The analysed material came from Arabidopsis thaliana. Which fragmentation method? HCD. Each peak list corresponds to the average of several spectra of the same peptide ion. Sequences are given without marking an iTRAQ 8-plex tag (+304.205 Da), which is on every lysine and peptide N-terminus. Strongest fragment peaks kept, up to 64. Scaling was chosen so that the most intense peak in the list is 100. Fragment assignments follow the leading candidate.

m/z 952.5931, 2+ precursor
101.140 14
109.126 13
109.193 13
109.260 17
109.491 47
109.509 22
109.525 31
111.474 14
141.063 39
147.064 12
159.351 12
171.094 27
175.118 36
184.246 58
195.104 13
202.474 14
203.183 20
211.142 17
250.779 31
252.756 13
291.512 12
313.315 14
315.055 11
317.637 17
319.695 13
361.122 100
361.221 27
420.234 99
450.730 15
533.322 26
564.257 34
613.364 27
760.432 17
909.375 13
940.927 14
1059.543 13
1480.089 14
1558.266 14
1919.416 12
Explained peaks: 175.118 [y1 +R], 613.364 [y5], 420.234 [b1 +D], 533.322 [b2 +I]
Best match: DIINVKPLIDR
Estimated probability: 99%
PTMs: only the fixed ones | Chemical formula: C72[13C]14H150N22[15N]2O23 | Theoretical neutral mass: 1903.1716 Da | Backbone bonds with an ion: 4 of 10 | Protein: Oxygen-evolving enhancer protein 3-1, chloroplastic (PSBQ1, Q9XFT3) | Residues: 133-143 | Organism: Arabidopsis thaliana | Order taken from the database: I3-K6, P7-D10